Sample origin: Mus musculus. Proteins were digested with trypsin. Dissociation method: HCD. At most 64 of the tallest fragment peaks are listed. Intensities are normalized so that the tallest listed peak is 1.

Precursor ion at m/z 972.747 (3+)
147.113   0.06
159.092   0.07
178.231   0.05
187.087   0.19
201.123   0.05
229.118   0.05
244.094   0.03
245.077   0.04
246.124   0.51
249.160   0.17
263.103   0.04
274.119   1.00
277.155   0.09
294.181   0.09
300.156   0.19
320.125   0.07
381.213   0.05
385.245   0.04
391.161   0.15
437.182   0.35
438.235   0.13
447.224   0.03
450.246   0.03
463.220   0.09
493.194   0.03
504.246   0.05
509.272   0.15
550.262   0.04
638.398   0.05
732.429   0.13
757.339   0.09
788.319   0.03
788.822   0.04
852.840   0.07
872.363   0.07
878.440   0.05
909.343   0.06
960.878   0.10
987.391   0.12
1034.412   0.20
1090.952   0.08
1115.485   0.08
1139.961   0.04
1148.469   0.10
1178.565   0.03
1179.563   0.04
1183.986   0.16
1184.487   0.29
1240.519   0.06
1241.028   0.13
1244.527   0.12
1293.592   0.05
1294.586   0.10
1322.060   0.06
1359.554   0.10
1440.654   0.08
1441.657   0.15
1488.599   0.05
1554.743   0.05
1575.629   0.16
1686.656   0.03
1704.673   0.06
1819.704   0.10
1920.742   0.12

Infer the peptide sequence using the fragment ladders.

A precursor at m/z 972.747 with charge 3+ means a neutral mass of 2915.219 Da.

The y ions, taken from the C-terminus, build up from water plus a proton (19.018):
y1 147.113: +128.095 = K
y2 294.181: +147.068 = F
y3 381.213: +87.032 = S
y4 438.235: +57.022 = G
y5 509.272: +71.037 = A
y7 757.339: +248.067 = a gap that could be C(+45.99) + V, or M(+15.99) + T
y8 872.363: +115.024 = D
y9 987.391: +115.028 = D
y10 1115.485: +128.094 = K
y11 1244.527: +129.042 = E
y12 1359.554: +115.027 = D
y13 1488.599: +129.045 = E
y14 1575.629: +87.030 = S
y15 1704.673: +129.044 = E
y16 1819.704: +115.031 = D
y17 1920.742: +101.038 = T
Spacing between the final y ion and MH+: 995.48 = a gap, not read here

In the b series, reading runs from the N-terminus and begins at a proton (1.007):
b2 274.119: +273.112 = a gap that could be S + W
b3 437.182: +163.063 = Y
b4 550.262: +113.080 = L/I

Across the two ladders, b 550.262 to the complement of y 1920.742: 446.23 = a gap, not read here

These steps get as far as <gap 273.112>YL<gap 446.23>TDESEDEKDD<gap 248.067>AGSFK, leaving the gaps open. Any L could be I.

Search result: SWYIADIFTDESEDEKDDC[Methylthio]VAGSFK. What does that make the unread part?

SW weighs 273.111, for the gap of 273.112.
ADIF weighs 446.217, for the gap of 446.23.
C[Methylthio]V weighs 248.065, for the gap of 248.067.
Peptide mass: 2915.215 Da (calculated).

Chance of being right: 99%
Ion assignments:
147.113 y1
159.092 Imm-W
201.123 internal DI-CO
229.118 internal DI
245.077 internal DE
246.124 a2
274.119 b2
277.155 y2-NH3
294.181 y2
300.156 internal IAD
381.213 y3
437.182 b3
438.235 y4
447.224 internal ADIF
463.220 internal YIAD
493.194 internal FTDE
509.272 y5
550.262 b4
757.339 y7
788.319 y14++
788.822 y14++ iso1
852.840 y15++
872.363 y8
960.878 y17++
987.391 y9
1034.412 y18++
1090.952 y19++
1115.485 y10
1139.961 y20-NH3++
1148.469 y20++
1183.986 y21++
1184.487 y21++ iso1
1240.519 y22++
1241.028 y22++ iso1
1244.527 y11
1322.060 y23++
1359.554 y12
1488.599 y13
1575.629 y14
1686.656 y15-H2O
1704.673 y15
1819.704 y16
1920.742 y17